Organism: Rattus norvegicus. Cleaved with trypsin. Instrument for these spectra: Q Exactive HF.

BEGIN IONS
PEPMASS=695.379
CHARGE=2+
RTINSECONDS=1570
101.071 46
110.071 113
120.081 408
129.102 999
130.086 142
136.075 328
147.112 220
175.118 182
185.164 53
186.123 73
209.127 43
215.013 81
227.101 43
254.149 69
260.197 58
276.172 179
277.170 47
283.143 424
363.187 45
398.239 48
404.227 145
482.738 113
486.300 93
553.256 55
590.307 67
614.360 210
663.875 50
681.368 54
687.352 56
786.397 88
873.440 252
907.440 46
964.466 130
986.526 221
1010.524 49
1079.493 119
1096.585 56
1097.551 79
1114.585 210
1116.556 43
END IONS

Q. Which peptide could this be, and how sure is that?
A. {"FKQLSGDQPTIR": "99%"}

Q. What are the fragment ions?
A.
m/z 120.081: imm(F)
m/z 873.440: y8
m/z 986.526: y9
m/z 1114.585: y10
m/z 614.360: y5
m/z 175.118: y1
m/z 276.172: b2
m/z 404.227: b3
m/z 486.300: y4
m/z 786.397: y7
m/z 1097.551: y10-NH3
m/z 1096.585: y10-H2O
m/z 101.071: imm(Q)

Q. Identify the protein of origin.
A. Calcineurin B homologous protein 3 (Tesc, A0ABK0LJW1), residues 130 to 141.

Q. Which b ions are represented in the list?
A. b2 and b3.